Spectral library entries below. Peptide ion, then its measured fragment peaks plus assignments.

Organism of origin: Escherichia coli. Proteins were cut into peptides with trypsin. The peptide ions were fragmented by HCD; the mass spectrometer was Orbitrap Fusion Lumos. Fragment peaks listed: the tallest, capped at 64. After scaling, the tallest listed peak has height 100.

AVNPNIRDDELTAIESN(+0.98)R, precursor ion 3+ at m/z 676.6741
157.134/4% | 171.113/25% "b2+" | 175.120/4% "y1+" |
178.285/10% | 178.290/4% | 214.119/4% "VN internal" |
276.135/8% | 285.157/18% "b3+" | 300.157/3% |
340.673/3% | 376.195/5% | 377.179/8% "y3+" |
396.200/5% "y7++" | 468.259/5% | 477.720/3% |
505.239/7% | 506.223/19% "y4+" | 534.262/3% |
562.773/5% "b10++" | 575.780/6% | 581.960/3% "y15+++" |
585.288/3% | 611.300/4% | 613.970/5% |
615.349/3% | 618.323/9% | 619.309/25% "y5+" |
619.973/11% "y16+++" | 620.308/27% | 660.833/6% "b12-H2O++" |
669.839/8% "b12++" | 671.005/18% "prec-NH3+++" | 673.800/3% |
674.301/5% | 680.339/8% | 689.361/8% |
690.345/21% "y6+" | 696.352/6% "b13-H2O++" | 705.358/9% "b13++" |
705.859/12% "b13++ isotope" | 761.901/3% "b14++" | 790.408/8% |
791.394/18% "y7+" | 824.410/3% | 840.387/3% |
840.940/6% | 863.428/6% | 871.940/29% |
872.435/100% "y15++" | 876.457/26% | 920.450/5% "y16-H2O++" |
920.947/8% "y16-NH3++" | 928.962/18% | 929.456/89% "y16++" |
932.475/3% | 934.944/3% | 935.441/5% |
954.431/3% | 984.474/8% | 984.975/11% |
1067.516/3% | 1124.537/7% "b10+" | 1237.623/8% "b11+" |
1409.706/3% "b13+"
Confidence: 0.95